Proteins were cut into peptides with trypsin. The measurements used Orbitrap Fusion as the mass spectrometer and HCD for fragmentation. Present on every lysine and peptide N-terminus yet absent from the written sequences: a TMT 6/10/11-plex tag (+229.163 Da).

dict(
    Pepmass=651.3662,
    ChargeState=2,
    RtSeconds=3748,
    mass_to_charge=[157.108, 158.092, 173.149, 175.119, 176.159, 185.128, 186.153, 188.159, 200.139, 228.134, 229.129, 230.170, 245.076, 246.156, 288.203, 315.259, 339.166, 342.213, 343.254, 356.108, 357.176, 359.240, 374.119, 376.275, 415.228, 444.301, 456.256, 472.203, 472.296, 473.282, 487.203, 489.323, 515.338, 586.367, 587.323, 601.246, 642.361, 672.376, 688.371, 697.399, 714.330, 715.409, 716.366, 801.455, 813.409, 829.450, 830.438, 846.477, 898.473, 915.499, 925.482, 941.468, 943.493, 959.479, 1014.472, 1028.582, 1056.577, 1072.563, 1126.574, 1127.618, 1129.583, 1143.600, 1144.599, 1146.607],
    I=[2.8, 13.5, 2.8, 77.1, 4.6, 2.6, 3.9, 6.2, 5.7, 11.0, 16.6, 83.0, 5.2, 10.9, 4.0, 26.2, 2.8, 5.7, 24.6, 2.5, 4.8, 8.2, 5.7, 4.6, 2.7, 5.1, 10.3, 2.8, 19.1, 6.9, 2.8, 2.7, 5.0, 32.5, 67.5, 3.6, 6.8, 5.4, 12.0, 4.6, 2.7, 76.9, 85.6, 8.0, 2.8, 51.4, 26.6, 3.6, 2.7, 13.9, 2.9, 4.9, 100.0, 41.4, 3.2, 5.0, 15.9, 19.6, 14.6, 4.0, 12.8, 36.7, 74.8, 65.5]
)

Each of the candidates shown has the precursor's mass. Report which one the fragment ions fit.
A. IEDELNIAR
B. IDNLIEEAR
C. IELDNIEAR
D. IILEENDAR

A = IEDELNIAR.

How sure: 0.99
Peak assignments:
ion	m/z
y_1-H2O	157.108
y_1-NH3	158.092
y_1	175.119
internal IA	185.128
internal LN-CO	200.139
internal LN	228.134
y_2-NH3	229.129
tag ion	230.170
internal ED	245.076
y_2	246.156
a_1	315.259
internal ELN-H2O	339.166
y_3-NH3	342.213
b_1	343.254
internal EDE-H2O	356.108
internal ELN	357.176
y_3	359.240
internal EDE	374.119
a_2	444.301
y_4-NH3	456.256
internal DELN	472.203
b_2	472.296
y_4	473.282
internal EDEL	487.203
y_5	586.367
b_3	587.323
p-H2O++	642.361
a_4	688.371
y_6-H2O	697.399
y_6	715.409
b_4	716.366
a_5	801.455
y_7-NH3	813.409
b_5	829.450
y_7	830.438
a_6	915.499
b_6-H2O	925.482
y_8-H2O	941.468
b_6	943.493
y_8	959.479
a_7	1028.582
b_7	1056.577
b_8	1127.618